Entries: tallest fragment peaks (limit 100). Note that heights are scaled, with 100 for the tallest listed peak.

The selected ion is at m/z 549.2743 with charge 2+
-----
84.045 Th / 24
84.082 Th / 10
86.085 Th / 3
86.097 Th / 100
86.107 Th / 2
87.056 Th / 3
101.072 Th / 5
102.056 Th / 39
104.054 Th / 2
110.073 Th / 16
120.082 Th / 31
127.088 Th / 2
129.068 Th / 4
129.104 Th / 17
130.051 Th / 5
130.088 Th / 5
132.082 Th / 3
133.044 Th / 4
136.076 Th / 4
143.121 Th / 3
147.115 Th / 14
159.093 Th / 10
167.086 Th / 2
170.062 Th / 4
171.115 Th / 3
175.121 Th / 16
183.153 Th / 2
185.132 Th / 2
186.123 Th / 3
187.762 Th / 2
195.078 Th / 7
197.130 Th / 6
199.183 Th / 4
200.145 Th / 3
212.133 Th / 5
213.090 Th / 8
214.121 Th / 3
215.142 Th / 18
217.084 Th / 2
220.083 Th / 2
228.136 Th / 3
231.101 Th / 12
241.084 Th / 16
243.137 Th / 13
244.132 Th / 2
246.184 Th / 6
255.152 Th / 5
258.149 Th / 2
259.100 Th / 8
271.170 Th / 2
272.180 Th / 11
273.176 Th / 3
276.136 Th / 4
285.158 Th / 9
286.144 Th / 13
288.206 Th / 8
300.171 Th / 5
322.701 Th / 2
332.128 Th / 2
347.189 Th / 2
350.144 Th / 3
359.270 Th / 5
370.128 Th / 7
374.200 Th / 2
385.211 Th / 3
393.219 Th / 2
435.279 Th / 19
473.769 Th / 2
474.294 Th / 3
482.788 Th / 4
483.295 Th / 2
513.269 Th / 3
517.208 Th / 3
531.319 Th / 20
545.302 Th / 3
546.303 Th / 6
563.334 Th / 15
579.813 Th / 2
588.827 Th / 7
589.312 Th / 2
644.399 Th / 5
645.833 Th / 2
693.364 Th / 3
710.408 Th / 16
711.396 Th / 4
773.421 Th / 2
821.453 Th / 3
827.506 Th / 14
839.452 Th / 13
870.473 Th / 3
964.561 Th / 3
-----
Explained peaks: y1 +R (175.121), y2 +L (288.206), y3 +F (435.279), y4 +Q (563.334), y5 +F (710.408), y6 +E (839.452), b2-H2O (241.084), b3-H2O (370.128), a1 (102.056), a2 (231.101), internal FQ (276.136), imm. E-H2O (84.045), imm. L/I (86.097), imm. Q (101.072), imm. F (120.082)
Peptide call: EEEFQFLR
Confidence in the match: very strong
Modifications: none; Calculated monoisotopic mass: 1096.5189 Da; Bonds covered: 6 of 7; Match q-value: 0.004; From protein: Protein PML (PML, P29590); Location: 49-56; Organism: Homo sapiens; Neutral mass: 1096.534 Da; Order taken from the database: none

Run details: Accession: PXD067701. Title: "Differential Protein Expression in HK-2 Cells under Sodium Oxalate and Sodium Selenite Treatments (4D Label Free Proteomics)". The sample derives from Homo sapiens. Experimental condition: strain: HK-2; material: cells; treatment: sodium oxalate. Digestion of the proteins employed trypsin. These are HCD spectra acquired on Q Exactive.